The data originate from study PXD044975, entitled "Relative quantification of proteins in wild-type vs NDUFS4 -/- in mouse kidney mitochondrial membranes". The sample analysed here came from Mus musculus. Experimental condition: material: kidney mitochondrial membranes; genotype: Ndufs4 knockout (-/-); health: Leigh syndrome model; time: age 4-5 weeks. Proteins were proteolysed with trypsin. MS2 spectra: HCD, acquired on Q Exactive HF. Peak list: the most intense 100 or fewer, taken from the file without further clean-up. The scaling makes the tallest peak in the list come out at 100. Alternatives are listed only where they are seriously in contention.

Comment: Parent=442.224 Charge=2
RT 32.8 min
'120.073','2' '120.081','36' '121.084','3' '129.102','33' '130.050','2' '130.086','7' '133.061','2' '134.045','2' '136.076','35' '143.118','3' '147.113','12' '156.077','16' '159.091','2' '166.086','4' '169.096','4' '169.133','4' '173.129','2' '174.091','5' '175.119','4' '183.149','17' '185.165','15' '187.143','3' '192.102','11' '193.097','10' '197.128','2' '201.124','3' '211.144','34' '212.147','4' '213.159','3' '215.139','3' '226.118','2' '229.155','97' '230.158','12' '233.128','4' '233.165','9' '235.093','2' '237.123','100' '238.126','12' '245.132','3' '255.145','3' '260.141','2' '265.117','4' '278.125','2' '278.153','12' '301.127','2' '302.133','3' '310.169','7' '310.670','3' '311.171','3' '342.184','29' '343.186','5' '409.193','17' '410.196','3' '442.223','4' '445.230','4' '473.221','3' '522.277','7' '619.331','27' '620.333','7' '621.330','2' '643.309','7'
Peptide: TYPLMMK [confident]
Modified residues: none | Chemical formula: C40H66N8O10S2 | Monoisotopic mass: 882.4343 Da | Species: Mus musculus | Measured neutral mass: 882.433 Da | Order not fixed by the main ion series: T1-Y2
Fragment ions:
- y1-H2O, 129.102
- y1-NH3, 130.086
- imm Y, 136.076
- y1, 147.113
- a2, 237.123
- a2 iso1, 238.126
- y2-H2O, 260.141
- b2, 265.117
- y2, 278.153
- y5²⁺, 310.169
- y5²⁺ iso1, 310.670
- int. PLM, 342.184
- int. PLM iso1, 343.186
- y3, 409.193
- y3 iso1, 410.196
- prec²⁺, 442.223
- int. PLMM, 473.221
- y4, 522.277
- y5, 619.331
- y5 iso1, 620.333